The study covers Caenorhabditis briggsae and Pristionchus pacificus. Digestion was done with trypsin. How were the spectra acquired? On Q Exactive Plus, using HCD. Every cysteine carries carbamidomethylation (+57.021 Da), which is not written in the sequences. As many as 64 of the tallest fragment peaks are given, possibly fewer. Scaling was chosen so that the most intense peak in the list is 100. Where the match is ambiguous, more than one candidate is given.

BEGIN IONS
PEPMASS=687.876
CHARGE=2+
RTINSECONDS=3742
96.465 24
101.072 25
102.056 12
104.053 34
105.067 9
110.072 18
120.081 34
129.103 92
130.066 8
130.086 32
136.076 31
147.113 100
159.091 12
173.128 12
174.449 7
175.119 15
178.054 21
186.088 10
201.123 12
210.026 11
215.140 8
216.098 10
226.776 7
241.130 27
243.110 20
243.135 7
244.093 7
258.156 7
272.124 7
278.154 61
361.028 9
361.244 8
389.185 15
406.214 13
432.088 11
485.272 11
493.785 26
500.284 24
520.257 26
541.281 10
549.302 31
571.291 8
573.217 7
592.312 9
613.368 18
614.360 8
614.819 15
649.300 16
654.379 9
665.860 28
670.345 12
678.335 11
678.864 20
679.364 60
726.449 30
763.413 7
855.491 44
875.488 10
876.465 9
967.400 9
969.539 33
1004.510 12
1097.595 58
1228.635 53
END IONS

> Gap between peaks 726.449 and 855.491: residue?
The gap comes to 129.042. The residue that fits is glutamate (E), residue mass 129.043.

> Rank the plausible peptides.
TRLELLENQMK (prob. 99%)

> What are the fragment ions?
147.113 y1
129.103 y1-H2O
278.154 y2
679.364 precursor-NH3++
1097.595 b9
1228.635 b10
855.491 b7
104.053 M immonium
969.539 b8
130.086 y1-NH3
549.302 b9++
726.449 b6
241.130 b2-NH3
520.257 y4
101.072 Q immonium
500.284 b4
243.110 internal NQ
678.864 precursor-H2O++
613.368 b5
649.300 y5
389.185 y3-NH3
614.819 b10++
406.214 y3
102.056 E immonium
1004.510 y8
485.272 b8++
216.098 internal EN-CO
215.140 internal LE-CO
244.093 internal EN
258.156 b2
243.135 internal LE

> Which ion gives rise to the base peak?
mz=147.113; ion=y1; description=the last residue (K), charge 1+

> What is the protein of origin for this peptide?
Abcf-2 (WBGene00278445, A0A2A6BW43, Pristionchus pacificus), residues 305 to 315.

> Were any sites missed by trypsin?
The count is 1, after R2.

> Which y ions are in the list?
y1, y2, y3, y4, y5 and y8.